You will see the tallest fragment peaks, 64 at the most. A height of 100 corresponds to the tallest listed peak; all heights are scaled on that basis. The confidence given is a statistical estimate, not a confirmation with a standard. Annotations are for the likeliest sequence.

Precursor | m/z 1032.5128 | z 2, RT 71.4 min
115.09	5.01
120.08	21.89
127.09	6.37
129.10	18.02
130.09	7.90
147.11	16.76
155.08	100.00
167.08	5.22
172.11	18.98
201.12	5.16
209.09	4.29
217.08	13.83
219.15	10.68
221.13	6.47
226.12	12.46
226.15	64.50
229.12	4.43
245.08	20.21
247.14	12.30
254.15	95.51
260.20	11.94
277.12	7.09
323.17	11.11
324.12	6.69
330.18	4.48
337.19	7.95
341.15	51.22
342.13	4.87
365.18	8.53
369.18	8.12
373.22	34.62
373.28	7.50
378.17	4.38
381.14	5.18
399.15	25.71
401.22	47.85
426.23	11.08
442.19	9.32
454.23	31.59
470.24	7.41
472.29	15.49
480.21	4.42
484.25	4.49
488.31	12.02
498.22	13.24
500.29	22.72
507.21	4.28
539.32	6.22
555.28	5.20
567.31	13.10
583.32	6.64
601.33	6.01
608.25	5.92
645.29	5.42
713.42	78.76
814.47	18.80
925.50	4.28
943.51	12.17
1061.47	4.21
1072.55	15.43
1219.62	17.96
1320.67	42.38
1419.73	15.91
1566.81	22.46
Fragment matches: 147.11 y1 +K, 260.20 y2 +I, 373.28 y3 +I, 488.31 y4 +D, 713.42 y6 +PQ, 814.47 y7 +T, 943.51 y8 +E, 1072.55 y9 +E, 1219.62 y10 +F, 1320.67 y11 +T, 1419.73 y12 +V, 1566.81 y13 +F, 245.08 b2 +DE, 342.13 b3 +P, 399.15 b4 +G, 498.22 b5 +V, 645.29 b6 +F, 129.10 y1-H2O, 130.09 y1-NH3, 925.50 y8-H2O, 324.12 b3-H2O, 381.14 b4-H2O, 480.21 b5-H2O, 217.08 a2, 254.15 PGV internal, 341.15 PQD internal, 378.17 TFE internal, 401.22 PGVF internal, 442.19 TPQD internal, 454.23 PQDI internal, 500.29 PGVFV internal, 507.21 TFEE internal, 567.31 PQDII internal, 601.33 PGVFVT internal, 120.08 immonium F
ID: DEPGVFVTFEETPQDIIK 99%
Modifications: none | Elemental formula: C94H142N20O32 | Calculated mass: 2063.0099 Da | Error: +0.6 ppm | Bond coverage: 15 of 17 | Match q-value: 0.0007 | Source protein: Circadian clock oscillator protein KaiC (kaiC, Q79PF4) | Residues: 68-85 | Specificity: one end was not made by the enzyme | Order taken from the database: D1-E2, P13-Q14

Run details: In terms of species, the sample is from Synechococcus elongatus PCC 7942 = FACHB-805. Recorded for this sample: strain: PCC 7942; material: isolated thylakoid membranes; genotype: wild type; medium: BG11; treatment: growth light (40 µmol photons m-2 s-1); time: 14 days. Digested with trypsin. The instrument was Q Exactive.